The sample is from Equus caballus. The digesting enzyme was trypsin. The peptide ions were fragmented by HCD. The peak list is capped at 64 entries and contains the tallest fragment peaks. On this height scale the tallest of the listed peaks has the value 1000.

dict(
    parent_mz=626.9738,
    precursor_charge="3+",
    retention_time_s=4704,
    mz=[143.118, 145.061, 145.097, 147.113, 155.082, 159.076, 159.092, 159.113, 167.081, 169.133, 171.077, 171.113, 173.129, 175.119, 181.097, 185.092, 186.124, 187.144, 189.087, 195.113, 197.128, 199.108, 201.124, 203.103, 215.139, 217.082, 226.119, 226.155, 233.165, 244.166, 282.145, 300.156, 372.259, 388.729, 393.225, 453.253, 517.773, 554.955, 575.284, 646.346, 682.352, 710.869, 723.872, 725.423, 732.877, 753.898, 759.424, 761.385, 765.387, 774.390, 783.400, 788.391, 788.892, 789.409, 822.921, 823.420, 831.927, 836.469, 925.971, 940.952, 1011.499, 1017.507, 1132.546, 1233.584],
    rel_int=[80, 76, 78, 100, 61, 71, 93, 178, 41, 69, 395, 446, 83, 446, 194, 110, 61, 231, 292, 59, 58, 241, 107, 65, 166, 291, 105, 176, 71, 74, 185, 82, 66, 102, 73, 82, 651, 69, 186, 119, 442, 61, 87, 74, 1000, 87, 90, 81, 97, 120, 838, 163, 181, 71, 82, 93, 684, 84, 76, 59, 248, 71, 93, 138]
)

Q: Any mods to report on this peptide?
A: None to report.

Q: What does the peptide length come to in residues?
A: The peptide has 16 residues.

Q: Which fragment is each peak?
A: internal PT-CO at 171.113, y1 at 175.119, internal PT-H2O at 181.097, internal TT-H2O at 185.092, internal TL-CO at 187.144, a2 at 189.087, internal TL-H2O at 197.128, internal PT at 199.108, internal TT at 203.103, internal TL at 215.139, b2 at 217.082, internal PTT-H2O at 282.145, internal PTT at 300.156, y6++ at 388.729, y3 at 393.225, y7++ at 453.253, y8++ at 517.773, y14+++ at 554.955, y9++ at 575.284, y5-NH3 at 646.346, y11++ at 682.352, y12-H2O++ at 723.872, y12++ at 732.877, y6-NH3 at 759.424, y13-H2O++ at 774.390, y13++ at 783.400, y14-H2O++ at 822.921, y14-NH3++ at 823.420, y14++ at 831.927, y8-NH3 at 1017.507, y9-NH3 at 1132.546, y10-NH3 at 1233.584

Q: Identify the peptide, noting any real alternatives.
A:
1. TDPTTLTDEEINRFAR (prob. 90%)